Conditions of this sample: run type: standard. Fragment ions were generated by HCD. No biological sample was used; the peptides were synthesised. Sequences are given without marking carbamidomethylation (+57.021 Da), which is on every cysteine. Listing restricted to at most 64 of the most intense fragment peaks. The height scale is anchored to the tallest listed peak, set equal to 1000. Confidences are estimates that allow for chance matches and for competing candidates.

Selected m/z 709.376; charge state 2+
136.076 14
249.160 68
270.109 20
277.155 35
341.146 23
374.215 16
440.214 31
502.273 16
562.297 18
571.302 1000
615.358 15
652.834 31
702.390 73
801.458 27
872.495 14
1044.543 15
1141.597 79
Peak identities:
502.273,y5
615.358,y6 +L
702.390,y7 +S
801.458,y8 +V
872.495,y9 +A
1141.597,y12 +PGD
571.302,y12^2
652.834,y13^2 +Y
277.155,b2 +LY
1044.543,b10
562.297,y12-18^2
249.160,a2
270.109,internal-PGD
341.146,internal-PGDA
440.214,internal-PGDAV
136.076,Y immonium
Shortlist:
- LYPGDAVSLQGAAR [0.99]
Modifications: none
Chemical formula: C62H100N18O20
Share of listed intensity explained: 99%
Bonds covered: 8 of 13